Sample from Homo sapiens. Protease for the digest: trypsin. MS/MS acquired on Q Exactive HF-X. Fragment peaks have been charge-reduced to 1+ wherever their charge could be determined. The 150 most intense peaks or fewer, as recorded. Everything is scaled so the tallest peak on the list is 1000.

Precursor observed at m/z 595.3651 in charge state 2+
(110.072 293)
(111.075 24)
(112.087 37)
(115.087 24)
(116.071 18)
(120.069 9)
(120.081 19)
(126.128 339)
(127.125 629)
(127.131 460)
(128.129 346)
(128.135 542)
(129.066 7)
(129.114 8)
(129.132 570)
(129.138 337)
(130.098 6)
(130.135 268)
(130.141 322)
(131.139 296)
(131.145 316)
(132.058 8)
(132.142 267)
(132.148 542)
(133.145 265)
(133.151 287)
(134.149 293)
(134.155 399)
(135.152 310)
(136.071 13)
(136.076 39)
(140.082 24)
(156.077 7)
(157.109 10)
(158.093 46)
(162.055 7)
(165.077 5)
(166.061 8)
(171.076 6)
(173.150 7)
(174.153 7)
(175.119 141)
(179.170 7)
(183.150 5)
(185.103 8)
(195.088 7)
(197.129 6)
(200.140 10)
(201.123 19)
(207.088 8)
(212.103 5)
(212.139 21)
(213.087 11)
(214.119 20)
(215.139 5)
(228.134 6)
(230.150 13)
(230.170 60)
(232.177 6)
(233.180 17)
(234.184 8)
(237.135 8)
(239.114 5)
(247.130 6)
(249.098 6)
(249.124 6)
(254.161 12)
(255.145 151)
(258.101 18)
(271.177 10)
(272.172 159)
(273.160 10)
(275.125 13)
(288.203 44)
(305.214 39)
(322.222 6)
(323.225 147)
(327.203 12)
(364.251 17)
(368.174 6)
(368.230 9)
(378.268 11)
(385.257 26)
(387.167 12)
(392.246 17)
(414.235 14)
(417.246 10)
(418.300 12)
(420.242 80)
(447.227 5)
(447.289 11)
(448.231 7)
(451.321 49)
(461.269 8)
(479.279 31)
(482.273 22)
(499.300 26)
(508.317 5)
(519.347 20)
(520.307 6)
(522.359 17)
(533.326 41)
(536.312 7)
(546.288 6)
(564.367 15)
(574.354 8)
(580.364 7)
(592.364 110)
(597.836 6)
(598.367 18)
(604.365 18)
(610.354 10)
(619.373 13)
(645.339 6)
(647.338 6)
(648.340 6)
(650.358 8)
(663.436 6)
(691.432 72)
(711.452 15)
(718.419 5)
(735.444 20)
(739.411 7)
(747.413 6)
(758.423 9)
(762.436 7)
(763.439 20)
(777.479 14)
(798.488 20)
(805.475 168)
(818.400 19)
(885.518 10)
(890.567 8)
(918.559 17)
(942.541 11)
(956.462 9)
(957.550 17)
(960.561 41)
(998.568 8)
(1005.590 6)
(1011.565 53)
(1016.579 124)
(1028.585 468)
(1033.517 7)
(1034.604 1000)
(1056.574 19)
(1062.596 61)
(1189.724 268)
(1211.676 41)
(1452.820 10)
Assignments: tag reporter 127.125, tag reporter 129.132, tag reporter 128.135, tag reporter 132.148, tag reporter 127.131, tag reporter 134.155, tag reporter 128.129, tag reporter 126.128, tag reporter 129.138, tag reporter 130.141, tag reporter 131.145, tag reporter 135.152, tag reporter 131.139, tag reporter 134.149, tag reporter 133.151, precursor 1189.724, tag reporter 130.135, tag reporter 132.142, tag reporter 133.145, b5 805.475, y2 272.172, y2-NH3 255.145, y1 175.119, b3 592.364, b4 691.432, y1-NH3 158.093, cleaved tag 305.214, imm R-NH3 112.087, b2 479.279, y3 385.257, y4 499.300, y4-NH3 482.273, y7 798.488, y5 598.367, b1 392.246, b6 918.559, a1 364.251, y6 711.452, a3 564.367, int SLVN 414.235, a5 777.479, y2-H2O 254.161, int LVN 327.203, y1-H2O 157.109, y3-NH3 368.230, imm R 129.114, a6 890.567, b3-H2O 574.354, b2-H2O 461.269, a4 663.436
Rank 1: [+304.2071]-SSLVNIPR (99%)
Modifications: a TMTpro tag on the N-terminus
Calculated mass: 1188.7151 Da
Precursor error: +0.4 ppm
Matched intensity: 71%
Backbone bonds with an ion: 7 of 7
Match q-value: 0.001
From protein: Secreted frizzled-related protein 3 (FRZB, Q92765)
Observed mass: 1188.716 Da
Order not fixed by the main ion series: none